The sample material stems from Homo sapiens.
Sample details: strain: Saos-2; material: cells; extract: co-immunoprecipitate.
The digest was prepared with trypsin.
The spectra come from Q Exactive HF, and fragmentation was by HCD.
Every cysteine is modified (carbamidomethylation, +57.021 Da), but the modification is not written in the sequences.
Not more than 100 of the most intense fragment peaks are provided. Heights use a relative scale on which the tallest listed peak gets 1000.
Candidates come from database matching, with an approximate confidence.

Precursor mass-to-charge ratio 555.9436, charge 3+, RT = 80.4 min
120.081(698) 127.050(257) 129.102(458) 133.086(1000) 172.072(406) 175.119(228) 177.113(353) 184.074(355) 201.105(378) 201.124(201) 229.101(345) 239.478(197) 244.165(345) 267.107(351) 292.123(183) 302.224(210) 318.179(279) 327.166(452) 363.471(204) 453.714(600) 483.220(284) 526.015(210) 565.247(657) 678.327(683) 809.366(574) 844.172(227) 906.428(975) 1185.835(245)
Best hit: GNSIFGLAPMLSDTDK (confidence 90%)
Modified residues: none
Formula: C72H116N18O25S
Calculated mass: 1664.8080 Da
Precursor mass error: +0.6 ppm
Matched intensity: 55%
Backbone bonds with an ion: 5 of 15
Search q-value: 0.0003
Protein match: Alkaline phosphatase, tissue-nonspecific isozyme (ALPL, P05186)
Location: 392-407
Neutral mass: 1664.809 Da
Identified fragments: 906.428 = y8, 120.081 = imm. F, 678.327 = y6, 565.247 = y5, 453.714 = y8^2+, 809.366 = y7, 129.102 = y1-18, 172.072 = b2, 201.105 = int PM-28, 229.101 = int PM, 318.179 = int IFG, 201.124 = int SI